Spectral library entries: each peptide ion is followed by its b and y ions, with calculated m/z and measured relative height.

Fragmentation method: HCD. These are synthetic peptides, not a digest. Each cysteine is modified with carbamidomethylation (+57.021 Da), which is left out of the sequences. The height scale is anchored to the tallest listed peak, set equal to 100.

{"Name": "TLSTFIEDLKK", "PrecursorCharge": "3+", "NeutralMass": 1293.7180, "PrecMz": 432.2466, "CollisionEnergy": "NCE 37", "mz_values": [215.139,147.113,275.208,632.361,745.445,388.292,892.514,503.319], "intensity_values": [100,99,98,90,89,71,50,45], "label": ["b2","y1","y2","y5","y6","y3","y7","y4"]}

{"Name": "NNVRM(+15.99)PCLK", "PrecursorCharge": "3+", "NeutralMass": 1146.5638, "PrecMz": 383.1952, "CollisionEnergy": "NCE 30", "mz_values": [517.280,410.712,147.113,460.246,260.197,420.228,328.162,229.093,259.144,664.316], "intensity_values": [100,61,57,48,30,19,16,14,7,4], "label": ["y4","y6++","y1","y7++","y2","y3","b3","b2","y4++","y5"]}

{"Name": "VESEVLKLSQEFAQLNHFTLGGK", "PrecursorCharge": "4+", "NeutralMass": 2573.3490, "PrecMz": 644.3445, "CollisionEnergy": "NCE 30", "mz_values": [782.753,229.118,825.767,895.465,316.150,710.728,959.513,838.923,677.706,873.458,640.011,666.857,753.743,261.156,593.322,1016.055,731.378,986.542,557.804,622.356,147.113,1185.637,759.415,475.287,437.233,374.240,1114.600,204.134,795.407,493.775,445.193,1065.589,380.211,621.832], "intensity_values": [100,49,26,25,18,17,16,16,11,11,10,10,9,9,8,8,7,6,6,6,6,6,5,5,4,4,4,4,3,3,3,3,3,2], "label": ["y21+++","b2","y22+++","y16++","b3","y19+++","y17++","y15++","y18+++","y8","y17+++","y12++","y20+++","y3","y11++","y18++","y13++","y9","y10++","y6","y1","y11","y7","y5","y8++","y4","y10","y2","y14++","y9++","b4","y19++","y7++","b11++"]}

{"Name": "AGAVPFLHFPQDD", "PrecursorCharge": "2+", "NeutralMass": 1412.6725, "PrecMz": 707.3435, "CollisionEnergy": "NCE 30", "mz_values": [200.103,1115.516,558.261,299.171,474.183,621.251,758.310,129.066,249.072,940.504,871.394,1018.463,134.045,607.796,1214.584,377.130,793.436,1165.615], "intensity_values": [100,89,33,23,22,15,12,7,7,5,4,4,3,3,3,2,2,2], "label": ["b3","y9","y9++","b4","y4","y5","y6","b2","y2","b9","y7","y8","y1","y10++","y10","y3","b8","b11"]}

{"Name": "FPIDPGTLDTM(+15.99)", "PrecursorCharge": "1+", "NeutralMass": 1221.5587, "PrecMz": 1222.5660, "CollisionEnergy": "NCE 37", "mz_values": [473.239,267.101,245.128,166.053,750.334,358.213,382.128,728.361,495.212,956.472], "intensity_values": [100,52,49,39,32,15,12,10,8,6], "label": ["b4","y2","b2","y1","y7","b3","y3","b7","y4","b9"]}

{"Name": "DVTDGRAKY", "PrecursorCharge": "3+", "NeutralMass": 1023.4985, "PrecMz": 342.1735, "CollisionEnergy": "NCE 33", "mz_values": [709.363,594.336,182.081,297.672,405.709,355.185,215.103,310.176,381.213,810.410,537.314], "intensity_values": [100,97,61,34,21,17,14,10,9,7,3], "label": ["y6","y5","y1","y5++","y7++","y6++","b2","y2","y3","y7","y4"]}